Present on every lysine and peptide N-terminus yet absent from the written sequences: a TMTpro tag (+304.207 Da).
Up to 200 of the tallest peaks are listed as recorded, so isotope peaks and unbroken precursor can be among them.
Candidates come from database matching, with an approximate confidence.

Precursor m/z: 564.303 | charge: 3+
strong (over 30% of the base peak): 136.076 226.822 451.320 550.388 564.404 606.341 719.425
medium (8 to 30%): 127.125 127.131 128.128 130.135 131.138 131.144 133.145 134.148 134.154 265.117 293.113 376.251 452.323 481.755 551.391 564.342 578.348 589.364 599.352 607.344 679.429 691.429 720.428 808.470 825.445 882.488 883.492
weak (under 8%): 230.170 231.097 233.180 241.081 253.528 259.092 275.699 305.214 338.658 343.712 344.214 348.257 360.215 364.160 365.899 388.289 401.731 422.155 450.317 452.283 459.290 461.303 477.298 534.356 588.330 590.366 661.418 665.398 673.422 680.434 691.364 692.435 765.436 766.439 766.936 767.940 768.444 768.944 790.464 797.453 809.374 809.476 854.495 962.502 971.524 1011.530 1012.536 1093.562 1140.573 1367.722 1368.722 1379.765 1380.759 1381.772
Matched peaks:
| m/z | ion |
|---|---|
| 127.125 | reporter |
| 127.131 | reporter |
| 128.128 | reporter |
| 130.135 | reporter |
| 131.138 | reporter |
| 131.144 | reporter |
| 133.145 | reporter |
| 134.148 | reporter |
| 134.154 | reporter |
| 305.214 | intact tag |
| 364.160 | int(PEH) |
| 451.320 | y1 |
| 452.283 | b1 |
| 452.323 | y1 iso1 |
| 481.755 | b5^2 |
| 534.356 | y2-CH4SO |
| 599.352 | b2 |
| 665.398 | y3-CH4SO |
| 797.453 | a4 |
| 825.445 | b4 |
| 962.502 | b5 |
Putative IDs: {"FFPEHMM[+15.9949]K": "50%", "FFPEHM[+15.9949]MK": "50%"}
Too few site-determining ions to place the modification firmly.
Probably mixed in: ATEIYEEVK/3 at m/z 563.99, with b2 477.298, y2 550.388, b3 606.341, y3 679.429, b4 719.425, y4 808.470, b5 882.488, b6 1011.530, b7 1140.573

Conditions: The sample under study is from Bdellovibrio bacteriovorus HD100. Sample details: strain: HD100 and K-12 MG1655; material: cell pellet; genotype: wild type; medium: Ca/HEPES buffer. For digestion, trypsin was used. MS/MS acquired on Orbitrap Fusion Lumos.